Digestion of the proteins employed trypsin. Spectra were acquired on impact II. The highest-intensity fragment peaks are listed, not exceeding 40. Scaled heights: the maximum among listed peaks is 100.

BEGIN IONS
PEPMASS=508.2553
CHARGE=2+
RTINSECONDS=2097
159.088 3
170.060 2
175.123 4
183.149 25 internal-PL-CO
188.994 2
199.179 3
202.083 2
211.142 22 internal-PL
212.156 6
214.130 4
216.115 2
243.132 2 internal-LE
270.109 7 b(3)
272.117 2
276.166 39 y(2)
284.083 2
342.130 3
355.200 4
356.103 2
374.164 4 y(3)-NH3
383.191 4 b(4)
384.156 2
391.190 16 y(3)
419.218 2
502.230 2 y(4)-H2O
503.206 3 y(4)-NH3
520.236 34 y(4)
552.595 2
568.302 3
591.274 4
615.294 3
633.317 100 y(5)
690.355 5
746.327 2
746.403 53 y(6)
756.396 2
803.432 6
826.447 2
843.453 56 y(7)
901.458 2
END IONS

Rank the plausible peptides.
GDPLLEDTR [99%]

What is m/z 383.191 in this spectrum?
m/z 383.191 corresponds to b(4), i.e. the first 4 residues (GDPL), charge 1+.

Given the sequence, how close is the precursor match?
Using the theoretical m/z of 508.2564, one obtains an error of -2.1 ppm.

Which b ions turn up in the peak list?
b3 and b4.